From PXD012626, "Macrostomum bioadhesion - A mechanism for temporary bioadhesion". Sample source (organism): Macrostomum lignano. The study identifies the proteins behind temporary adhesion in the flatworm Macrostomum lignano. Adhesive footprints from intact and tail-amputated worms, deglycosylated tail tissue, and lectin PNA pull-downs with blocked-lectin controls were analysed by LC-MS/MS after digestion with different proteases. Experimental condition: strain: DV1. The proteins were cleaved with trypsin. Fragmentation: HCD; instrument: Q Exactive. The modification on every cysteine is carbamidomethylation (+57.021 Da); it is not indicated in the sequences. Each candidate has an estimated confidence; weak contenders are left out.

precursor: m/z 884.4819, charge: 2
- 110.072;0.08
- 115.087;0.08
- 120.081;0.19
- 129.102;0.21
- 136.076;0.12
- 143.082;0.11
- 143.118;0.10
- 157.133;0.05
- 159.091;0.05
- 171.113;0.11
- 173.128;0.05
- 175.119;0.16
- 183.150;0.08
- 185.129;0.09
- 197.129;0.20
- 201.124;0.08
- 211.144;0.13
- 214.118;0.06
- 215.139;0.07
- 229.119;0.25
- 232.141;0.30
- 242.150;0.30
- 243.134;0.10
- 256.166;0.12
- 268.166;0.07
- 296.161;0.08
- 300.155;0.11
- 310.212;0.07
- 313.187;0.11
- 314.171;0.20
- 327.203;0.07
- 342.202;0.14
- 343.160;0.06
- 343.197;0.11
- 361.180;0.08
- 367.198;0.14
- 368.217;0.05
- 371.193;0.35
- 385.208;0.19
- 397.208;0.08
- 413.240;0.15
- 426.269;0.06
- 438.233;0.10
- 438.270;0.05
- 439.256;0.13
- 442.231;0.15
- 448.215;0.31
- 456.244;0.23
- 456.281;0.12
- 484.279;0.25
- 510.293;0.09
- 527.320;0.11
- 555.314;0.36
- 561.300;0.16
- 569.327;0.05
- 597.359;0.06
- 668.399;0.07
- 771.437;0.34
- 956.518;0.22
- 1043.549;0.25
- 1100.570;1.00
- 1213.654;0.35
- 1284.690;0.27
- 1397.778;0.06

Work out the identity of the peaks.
175.12 (y1), 232.14 (y2), 361.18 (y3), 448.22 (y4), 561.30 (y5), 771.44 (y7), 956.52 (y9), 1043.55 (y10), 1100.57 (y11), 1213.65 (y12), 1284.69 (y13), 1397.78 (y14), 143.08 (b2), 242.15 (b3), 371.19 (b4), 484.28 (b5), 555.31 (b6), 668.40 (b7), 115.09 (a2), 343.20 (a4), 456.28 (a5), 527.32 (a6), 143.12 (int. AV-CO), 157.13 (int. LA-CO), 171.11 (int. AV), 173.13 (int. LS-CO), 183.15 (int. PI-CO), 185.13 (int. LA), 201.12 (int. LS), 211.14 (int. PI), 215.14 (int. EL-CO), 229.12 (int. VE), 243.13 (int. EL), 296.16 (int. ELA-H2O), 300.16 (int. AVE), 314.17 (int. ELA), 342.20 (int. VEL), 413.24 (int. AVEL), 438.27 (int. NPIL)

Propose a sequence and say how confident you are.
{"AAVELALGSANPILSEGR": "99%"}

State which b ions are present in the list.
b2, b3, b4, b5, b6 and b7.

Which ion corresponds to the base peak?
m/z: 1100.570 | Ion: y11 | Description: the last 11 residues (GSANPILSEGR), charge 1+